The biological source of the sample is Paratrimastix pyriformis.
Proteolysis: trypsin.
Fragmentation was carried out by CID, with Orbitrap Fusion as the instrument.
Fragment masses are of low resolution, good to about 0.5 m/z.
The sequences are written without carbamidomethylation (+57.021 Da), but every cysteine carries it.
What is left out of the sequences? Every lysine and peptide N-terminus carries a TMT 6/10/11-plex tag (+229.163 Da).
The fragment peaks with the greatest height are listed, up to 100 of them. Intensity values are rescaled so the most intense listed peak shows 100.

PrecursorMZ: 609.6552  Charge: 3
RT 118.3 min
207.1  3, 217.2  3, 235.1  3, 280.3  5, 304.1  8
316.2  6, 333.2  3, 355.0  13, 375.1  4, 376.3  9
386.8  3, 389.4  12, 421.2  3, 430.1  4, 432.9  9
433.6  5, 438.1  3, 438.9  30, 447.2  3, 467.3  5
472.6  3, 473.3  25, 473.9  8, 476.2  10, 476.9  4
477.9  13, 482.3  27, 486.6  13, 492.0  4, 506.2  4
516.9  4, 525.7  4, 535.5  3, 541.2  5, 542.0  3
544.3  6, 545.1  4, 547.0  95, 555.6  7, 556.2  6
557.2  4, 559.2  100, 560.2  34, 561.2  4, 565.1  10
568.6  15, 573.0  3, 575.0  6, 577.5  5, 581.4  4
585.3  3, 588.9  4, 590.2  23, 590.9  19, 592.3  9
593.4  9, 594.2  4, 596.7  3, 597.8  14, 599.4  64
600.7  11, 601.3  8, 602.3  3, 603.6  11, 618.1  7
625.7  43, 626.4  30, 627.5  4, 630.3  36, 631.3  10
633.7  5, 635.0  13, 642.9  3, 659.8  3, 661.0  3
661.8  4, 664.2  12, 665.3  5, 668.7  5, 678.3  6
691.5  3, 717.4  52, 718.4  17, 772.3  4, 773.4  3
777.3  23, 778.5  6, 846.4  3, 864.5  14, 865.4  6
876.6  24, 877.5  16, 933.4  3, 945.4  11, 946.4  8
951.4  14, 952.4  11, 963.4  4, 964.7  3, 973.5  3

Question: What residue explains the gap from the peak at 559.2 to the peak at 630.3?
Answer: The interval measures 71.1 and matches alanine (A), residue mass 71.0.

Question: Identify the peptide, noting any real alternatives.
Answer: TFGELVSFSAPEGTR
Confidence in the match: 99%

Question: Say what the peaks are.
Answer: y3 = 333.2 | y5 = 559.2 | y6 = 630.3 | y7 = 717.4 | y8 = 864.5 | y8++ = 432.9 | y9 = 951.4 | y9++ = 476.2 | b4 = 664.2 | b5 = 777.3 | b6 = 876.6 | b6++ = 438.9 | b7 = 963.4 | b7++ = 482.3 | b9++ = 599.4 | b10++ = 635.0 | b7-H2O = 945.4 | b7-H2O++ = 473.3 | b8-H2O++ = 547.0 | b10-H2O++ = 625.7 | y5 iso1 = 560.2 | y6 iso1 = 631.3 | b4 iso1 = 665.3 | y7 iso1 = 718.4 | y8 iso1 = 865.4 | b6 iso1 = 877.5 | b7-H2O iso1 = 946.4

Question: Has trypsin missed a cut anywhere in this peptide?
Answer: There are none.

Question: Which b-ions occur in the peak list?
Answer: b4, b5, b6, b7, b9 and b10.